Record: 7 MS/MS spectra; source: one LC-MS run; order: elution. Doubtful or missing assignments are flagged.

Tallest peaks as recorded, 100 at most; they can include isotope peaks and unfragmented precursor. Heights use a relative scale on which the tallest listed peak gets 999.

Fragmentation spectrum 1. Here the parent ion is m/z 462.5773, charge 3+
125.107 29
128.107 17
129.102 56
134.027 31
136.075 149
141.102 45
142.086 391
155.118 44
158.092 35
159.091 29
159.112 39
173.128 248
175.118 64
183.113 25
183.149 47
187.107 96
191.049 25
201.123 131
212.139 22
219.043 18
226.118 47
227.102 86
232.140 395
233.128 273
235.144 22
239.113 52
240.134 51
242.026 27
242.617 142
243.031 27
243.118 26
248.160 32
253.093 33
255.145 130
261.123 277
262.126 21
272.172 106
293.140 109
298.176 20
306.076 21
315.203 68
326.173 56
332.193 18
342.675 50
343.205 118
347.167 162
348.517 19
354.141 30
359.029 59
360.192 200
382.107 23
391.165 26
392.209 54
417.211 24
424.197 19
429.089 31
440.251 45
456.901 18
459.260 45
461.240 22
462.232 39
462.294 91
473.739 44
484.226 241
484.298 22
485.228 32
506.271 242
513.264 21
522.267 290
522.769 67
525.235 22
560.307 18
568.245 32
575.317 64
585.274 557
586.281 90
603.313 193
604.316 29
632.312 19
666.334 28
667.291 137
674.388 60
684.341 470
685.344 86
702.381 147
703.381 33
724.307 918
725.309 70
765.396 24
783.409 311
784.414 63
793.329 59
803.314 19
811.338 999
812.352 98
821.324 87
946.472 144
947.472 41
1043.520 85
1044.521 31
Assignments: 136.075 = immonium Y; 158.092 = y1-NH3; 159.112 = a1; 173.128 = VT-CO internal; 175.118 = y1; 183.113 = VT-H2O internal; 201.123 = VT internal; 226.118 = b2-H2O; 227.102 = b2-NH3; 232.140 = y2; 233.128 = PY-CO internal; 239.113 = TH internal; 242.617 = y4(2+); 243.118 = y4(2+) iso1; 253.093 = HD internal; 261.123 = PY internal; 262.126 = PY internal iso1; 293.140 = y5(2+); 315.203 = a3; 326.173 = b3-NH3; 342.675 = y6(2+); 347.167 = y3; 354.141 = THD internal; 360.192 = VPY internal; 392.209 = y7(2+); 417.211 = GVPY internal; 440.251 = b4; 456.901 = parent-NH3(3+); 459.260 = VPYV internal; 473.739 = y8(2+); 484.226 = y4; 485.228 = y4 iso1; 513.264 = y9-H2O(2+); 522.267 = y9(2+); 522.769 = y9(2+) iso1; 560.307 = PYVVT internal; 568.245 = y5-NH3; 575.317 = a5; 585.274 = y5; 586.281 = y5 iso1; 603.313 = b5; 604.316 = b5 iso1; 666.334 = y6-H2O; 674.388 = a6; 684.341 = y6; 685.344 = y6 iso1; 702.381 = b6; 703.381 = b6 iso1; 765.396 = y7-H2O; 783.409 = y7; 784.414 = y7 iso1; 946.472 = y8; 947.472 = y8 iso1; 1043.520 = y9; 1044.521 = y9 iso1
Proposed peptide: K(+58.01)GVPYVVTHDGR
Confidence in the match: 0.75

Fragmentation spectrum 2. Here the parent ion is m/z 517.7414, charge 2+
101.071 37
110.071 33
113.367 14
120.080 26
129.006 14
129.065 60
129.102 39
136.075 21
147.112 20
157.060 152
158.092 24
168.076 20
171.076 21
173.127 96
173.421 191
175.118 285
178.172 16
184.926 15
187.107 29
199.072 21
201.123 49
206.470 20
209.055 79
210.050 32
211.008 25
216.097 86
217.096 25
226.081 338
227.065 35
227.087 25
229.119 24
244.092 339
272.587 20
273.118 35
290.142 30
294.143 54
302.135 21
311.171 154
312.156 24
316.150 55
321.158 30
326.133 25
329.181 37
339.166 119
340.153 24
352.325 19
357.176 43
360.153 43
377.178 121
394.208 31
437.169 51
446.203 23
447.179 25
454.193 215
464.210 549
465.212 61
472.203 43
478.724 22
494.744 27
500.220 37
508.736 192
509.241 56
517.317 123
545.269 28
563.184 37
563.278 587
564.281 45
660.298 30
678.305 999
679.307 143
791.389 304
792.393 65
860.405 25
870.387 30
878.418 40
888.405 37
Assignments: 101.071 = immonium Q; 129.065 = a1; 157.060 = b1; 158.092 = y1-NH3; 173.127 = SL-CO internal; 175.118 = y1; 187.107 = VS internal; 201.123 = SL internal; 216.097 = a2; 226.081 = b2-H2O; 227.065 = b2-NH3; 227.087 = b2-H2O iso1; 229.119 = LD internal; 244.092 = b2; 273.118 = y2-NH3; 290.142 = y2; 302.135 = DVS internal; 316.150 = SLD internal; 329.181 = a3; 339.166 = b3-H2O; 340.153 = b3-NH3; 357.176 = b3; 360.153 = y3-NH3; 377.178 = y3; 446.203 = y4-H2O; 447.179 = y4-NH3; 454.193 = b4-H2O; 464.210 = y4; 465.212 = y4 iso1; 472.203 = b4; 508.736 = parent-H2O(2+); 509.241 = parent-H2O(2+) iso1; 545.269 = y5-H2O; 563.278 = y5; 564.281 = y5 iso1; 660.298 = y6-H2O; 678.305 = y6; 679.307 = y6 iso1; 791.389 = y7; 792.393 = y7 iso1; 860.405 = y8-H2O; 878.418 = y8
Proposed peptide: (+27.99)-QSLDVSSDR
Confidence in the match: 0.90
PTMs: formylation on the N-terminus
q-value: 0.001

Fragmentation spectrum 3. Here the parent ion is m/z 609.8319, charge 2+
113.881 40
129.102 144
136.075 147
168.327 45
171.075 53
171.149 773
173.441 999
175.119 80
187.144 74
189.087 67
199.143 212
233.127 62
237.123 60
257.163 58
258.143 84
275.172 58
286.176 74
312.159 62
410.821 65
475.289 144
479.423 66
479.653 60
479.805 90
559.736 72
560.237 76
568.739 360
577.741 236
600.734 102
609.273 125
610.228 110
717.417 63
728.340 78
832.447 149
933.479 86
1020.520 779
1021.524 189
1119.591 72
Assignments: 129.102 = y1-H2O; 171.075 = ST-H2O internal; 171.149 = a2; 189.087 = ST internal; 199.143 = b2; 257.163 = y2-H2O; 258.143 = y2-NH3; 275.172 = y2; 286.176 = b3; 475.289 = y4; 717.417 = y6; 832.447 = y7; 933.479 = y8; 1020.520 = y9; 1021.524 = y9 iso1; 1119.591 = y10
Proposed peptide: VVSTDLESIQK
Confidence in the match: 0.99
PTMs: none
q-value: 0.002

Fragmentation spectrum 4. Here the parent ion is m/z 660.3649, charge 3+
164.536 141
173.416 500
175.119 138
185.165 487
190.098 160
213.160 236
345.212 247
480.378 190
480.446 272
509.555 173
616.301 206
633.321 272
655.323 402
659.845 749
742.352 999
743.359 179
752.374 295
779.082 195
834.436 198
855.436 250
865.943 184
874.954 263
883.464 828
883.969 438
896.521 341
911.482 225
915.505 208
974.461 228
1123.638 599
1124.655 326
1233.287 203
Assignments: 175.119 = y1; 185.165 = a2; 213.160 = b2; 655.323 = y5; 742.352 = y6; 743.359 = y6 iso1; 855.436 = y7; 874.954 = y15-NH3(2+); 883.464 = y15(2+); 883.969 = y15(2+) iso1; 896.521 = b8; 1123.638 = b10
Proposed peptide: IVVVRAEELNISGEFFR at M+1
Confidence in the match: 0.90
PTMs: none
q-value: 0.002
From protein: Large ribosomal subunit protein uL13A (RPL16A, P26784)
Position in protein: 33-49

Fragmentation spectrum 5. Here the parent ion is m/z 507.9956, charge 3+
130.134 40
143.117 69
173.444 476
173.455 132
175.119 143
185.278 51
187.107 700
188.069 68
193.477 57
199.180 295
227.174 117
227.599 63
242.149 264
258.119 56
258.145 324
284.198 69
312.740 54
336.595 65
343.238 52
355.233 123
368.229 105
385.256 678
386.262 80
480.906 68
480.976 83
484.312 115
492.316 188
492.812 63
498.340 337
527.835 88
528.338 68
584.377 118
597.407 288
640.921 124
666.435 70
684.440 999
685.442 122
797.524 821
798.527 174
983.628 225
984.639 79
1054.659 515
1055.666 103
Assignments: 175.119 = y1; 187.107 = SV internal; 199.180 = II-CO internal; 227.174 = II internal; 242.149 = b3; 258.145 = AK(+58.01) internal; 284.198 = GII internal; 355.233 = b4; 368.229 = y3-NH3; 385.256 = y3; 386.262 = y3 iso1; 484.312 = IIAK(+58.01) internal; 492.316 = y8(2+); 498.340 = y4; 527.835 = y9(2+); 528.338 = y9(2+) iso1; 584.377 = y10(2+); 597.407 = y5; 640.921 = y11(2+); 666.435 = y6-H2O; 684.440 = y6; 685.442 = y6 iso1; 797.524 = y7; 798.527 = y7 iso1; 983.628 = y8; 984.639 = y8 iso1; 1054.659 = y9; 1055.666 = y9 iso1
Proposed peptide: AGIIIAK(+58.01)LSVIPIR
Confidence in the match: 0.75

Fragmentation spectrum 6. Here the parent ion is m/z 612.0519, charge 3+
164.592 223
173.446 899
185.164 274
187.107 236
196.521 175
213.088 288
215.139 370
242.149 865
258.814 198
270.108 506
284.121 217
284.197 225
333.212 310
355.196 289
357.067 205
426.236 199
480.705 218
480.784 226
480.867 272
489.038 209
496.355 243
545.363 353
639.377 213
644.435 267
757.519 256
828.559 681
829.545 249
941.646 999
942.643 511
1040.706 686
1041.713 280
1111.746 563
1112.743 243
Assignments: 213.088 = PD internal; 242.149 = b3; 270.108 = GPD internal; 284.197 = AIV internal; 333.212 = y2; 545.363 = y4; 644.435 = y5; 757.519 = y6; 828.559 = y7; 941.646 = y8; 942.643 = y8 iso1; 1040.706 = y9; 1041.713 = y9 iso1; 1111.746 = y10; 1112.743 = y10 iso1
Proposed peptide: GAIVGPDLAVLALVIVK(+58.01)K
Confidence in the match: 0.55
Lower-ranked matches: GAIVGPDLAVLALVIVKK(+58.01) 0.15

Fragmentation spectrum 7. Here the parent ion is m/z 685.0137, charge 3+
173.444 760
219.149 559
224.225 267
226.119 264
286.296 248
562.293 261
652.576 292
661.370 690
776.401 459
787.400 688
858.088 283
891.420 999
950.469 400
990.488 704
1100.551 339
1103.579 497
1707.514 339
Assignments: 219.149 = a2; 226.119 = PQ internal; 562.293 = b5; 661.370 = y5; 776.401 = y6; 787.400 = b7; 891.420 = y7; 950.469 = b8; 990.488 = y8; 1103.579 = y9
Proposed peptide: VFSLDPQYLVDDLRPEF
Confidence in the match: 0.90
PTMs: none
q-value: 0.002
From protein: Small ribosomal subunit protein RACK1 (ASC1, P38011)
Position in protein: 262-278

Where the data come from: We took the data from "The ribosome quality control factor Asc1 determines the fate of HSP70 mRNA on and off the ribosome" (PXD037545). The sample was prepared from Saccharomyces cerevisiae. The study asks how the ribosome quality control factor Asc1 controls the fate of HSP70 mRNA, and which proteins interact with Asc1. FLAG-tagged Asc1 was immunoprecipitated from yeast grown under heat shock or basal conditions and the co-purifying proteins were identified by LC-MS/MS. Only one heat-shock immunoprecipitation run is in this dataset. Sample conditions: strain: BY4741; material: cell lysate; genotype: Asc1-3xFLAG tagged; treatment: heat shock 42°C; time: 1 h; medium: YPD; extract: anti-FLAG immunoprecipitation. For digestion, trypsin was used. Mass spectrometer used: Orbitrap Fusion.